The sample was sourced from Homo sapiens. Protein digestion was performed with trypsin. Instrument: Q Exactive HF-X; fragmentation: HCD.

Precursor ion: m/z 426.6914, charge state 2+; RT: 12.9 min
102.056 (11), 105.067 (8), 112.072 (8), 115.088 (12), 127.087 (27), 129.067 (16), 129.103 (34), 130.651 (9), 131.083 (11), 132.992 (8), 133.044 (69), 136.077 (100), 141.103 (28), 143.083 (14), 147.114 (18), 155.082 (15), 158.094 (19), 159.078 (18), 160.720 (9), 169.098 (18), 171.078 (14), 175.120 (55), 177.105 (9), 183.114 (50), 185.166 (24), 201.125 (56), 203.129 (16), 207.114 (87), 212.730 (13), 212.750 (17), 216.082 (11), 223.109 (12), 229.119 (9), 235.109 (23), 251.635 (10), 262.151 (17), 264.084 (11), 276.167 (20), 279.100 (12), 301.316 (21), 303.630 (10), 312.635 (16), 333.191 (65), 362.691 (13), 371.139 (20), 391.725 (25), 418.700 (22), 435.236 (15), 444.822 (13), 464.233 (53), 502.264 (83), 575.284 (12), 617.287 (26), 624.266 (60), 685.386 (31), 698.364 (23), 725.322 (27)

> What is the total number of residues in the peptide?
7 residues long.

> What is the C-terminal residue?
R, that is, arginine.

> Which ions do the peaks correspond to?
imm(C(cam)) 133.044, y3 333.191, y5 624.266, a2 201.125, y1 175.120, y4 464.233, b3-H2O 371.139, y1-NH3 158.094, y2 262.151, y5 2+ 312.635, a1 102.056, y5-H2O 2+ 303.630, b2 229.119

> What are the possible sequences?
EVC(cam)MASR, confident

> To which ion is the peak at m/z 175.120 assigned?
What appears at m/z 175.120 is y1, namely the last residue (R), charge 1+.

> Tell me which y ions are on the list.
y1, y2, y3, y4 and y5.

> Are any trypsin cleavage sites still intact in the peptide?
It has none.

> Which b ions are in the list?
b2.